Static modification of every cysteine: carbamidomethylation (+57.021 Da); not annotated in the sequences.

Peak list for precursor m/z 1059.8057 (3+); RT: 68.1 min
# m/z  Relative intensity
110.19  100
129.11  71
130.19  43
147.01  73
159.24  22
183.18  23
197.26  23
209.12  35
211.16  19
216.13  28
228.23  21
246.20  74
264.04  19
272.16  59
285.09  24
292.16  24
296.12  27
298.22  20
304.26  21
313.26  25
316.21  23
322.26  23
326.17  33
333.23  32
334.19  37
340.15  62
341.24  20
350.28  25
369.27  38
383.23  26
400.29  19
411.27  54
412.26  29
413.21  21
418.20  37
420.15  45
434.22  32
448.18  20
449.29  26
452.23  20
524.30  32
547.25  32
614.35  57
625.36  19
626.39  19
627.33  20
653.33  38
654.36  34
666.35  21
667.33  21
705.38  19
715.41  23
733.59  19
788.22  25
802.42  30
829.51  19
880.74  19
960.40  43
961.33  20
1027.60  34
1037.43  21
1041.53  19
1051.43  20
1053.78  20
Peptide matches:
#1 CMQMAM[Oxidation]HGVDTPIDYLNSHGTSTPVGDVK - 0.55
#2 CMQM[Oxidation]AMHGVDTPIDYLNSHGTSTPVGDVK - 0.35
The fragments leave the site open.
Precursor neutral mass: 3176.395 Da
Annotated peaks for the leading candidate: Imm-H (110.19) | y1-H2O (129.11) | y1 (147.01) | y2-H2O (228.23) | y2 (246.20) | a2 (264.04) | b2 (292.16) | y4-H2O (400.29) | y4 (418.20) | b3 (420.15) | y9 2+ (452.23) | y6 (614.35) | y7 (715.41) | y15 2+ (788.22) | y8 (802.42) | y10 (960.40) | y10 M+1 (961.33) | p-H2O 3+ (1053.78)

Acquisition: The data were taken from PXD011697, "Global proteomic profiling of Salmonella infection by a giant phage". Sample details: organism: Salmonella enterica serovar Typhimurium; material: cells; medium: M9CA medium with glucose. Proteins were subjected to digestion with trypsin. Which instrument? Orbitrap Fusion Lumos. Expect fragment mass errors of up to 0.5 m/z.